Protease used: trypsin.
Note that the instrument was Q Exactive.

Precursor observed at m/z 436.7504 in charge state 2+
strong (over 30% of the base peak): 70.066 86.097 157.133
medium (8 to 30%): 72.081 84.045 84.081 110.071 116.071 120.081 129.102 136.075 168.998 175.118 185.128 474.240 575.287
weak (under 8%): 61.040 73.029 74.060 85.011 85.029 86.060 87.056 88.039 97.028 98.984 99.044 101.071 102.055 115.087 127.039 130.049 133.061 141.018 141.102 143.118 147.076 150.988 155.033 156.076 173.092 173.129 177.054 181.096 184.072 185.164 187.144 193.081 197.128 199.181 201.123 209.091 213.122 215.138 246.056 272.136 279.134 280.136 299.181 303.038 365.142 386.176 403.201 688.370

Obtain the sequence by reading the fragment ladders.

Precursor (2+) at m/z 436.7504: neutral mass 871.486 Da.

y ladder, starting at 19.018 for water plus a proton, read from the C-terminus:
y1 175.118: +156.100 = R
y3 403.201: +228.083 = maybe M + P, or N + N; order not shown
y4 474.240: +71.039 = A
y5 575.287: +101.047 = T
y6 688.370: +113.083 = L/I
Going from the last y ion to the whole peptide (MH+): 184.12 = maybe A + L/I; order not shown

Together the steps give [gap 184.12]LTA[gap 228.083]R, with each open stretch written as its mass. I and L are not distinguished.

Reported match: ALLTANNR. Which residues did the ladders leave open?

The gap of 184.12 is AL, calculated 184.121.
The gap of 228.083 is NN, calculated 228.086.
Whole peptide: calculated 871.488 Da, measured 871.486.

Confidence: confident
Peak annotations: {"175.118": "y1", "403.201": "y3", "474.240": "y4", "575.287": "y5", "688.370": "y6", "185.128": "b2", "272.136": "y2-NH3", "386.176": "y3-NH3", "157.133": "a2", "173.092": "int(TA)", "187.144": "int(LT-CO)", "197.128": "int(LT-H2O)", "215.138": "int(LT)", "74.060": "imm(T)", "86.097": "imm(L/I)", "87.056": "imm(N)"}